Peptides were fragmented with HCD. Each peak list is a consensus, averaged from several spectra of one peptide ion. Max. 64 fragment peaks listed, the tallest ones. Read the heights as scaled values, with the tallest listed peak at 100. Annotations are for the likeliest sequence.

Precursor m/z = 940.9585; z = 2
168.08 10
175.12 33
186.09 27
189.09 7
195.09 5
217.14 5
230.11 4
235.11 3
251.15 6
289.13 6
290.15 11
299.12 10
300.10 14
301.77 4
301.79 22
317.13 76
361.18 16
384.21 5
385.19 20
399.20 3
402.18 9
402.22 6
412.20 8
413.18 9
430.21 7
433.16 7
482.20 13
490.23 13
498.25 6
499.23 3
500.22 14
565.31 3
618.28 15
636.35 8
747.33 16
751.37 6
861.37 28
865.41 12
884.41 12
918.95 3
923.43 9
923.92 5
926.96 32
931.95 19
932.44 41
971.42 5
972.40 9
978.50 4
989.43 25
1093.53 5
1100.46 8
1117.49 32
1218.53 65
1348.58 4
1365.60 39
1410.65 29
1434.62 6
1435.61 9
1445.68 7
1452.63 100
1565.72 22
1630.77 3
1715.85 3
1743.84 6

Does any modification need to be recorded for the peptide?
No, none.

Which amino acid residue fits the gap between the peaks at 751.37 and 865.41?
A residue mass of 114.04, that of asparagine (N), matches the observed gap of 114.04.

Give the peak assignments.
{"y1": 175.12, "y4": 565.31, "y5": 636.35, "y6": 751.37, "y7": 865.41, "y8": 978.50, "y9": 1093.53, "y12": 1410.65, "precursor-H2O²⁺": 931.95, "precursor-NH3²⁺": 932.44}

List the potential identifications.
{"DKARTSEDINDALNYR": 0.99}

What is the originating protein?
Dihydroneopterin triphosphate 2'-epimerase (folX, P0AC19), residues 43 to 58.

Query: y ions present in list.
y1, y4, y5, y6, y7, y8, y9 and y12.

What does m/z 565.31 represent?
m/z 565.31, ion y4, the last 4 residues (LNYR), charge 1+.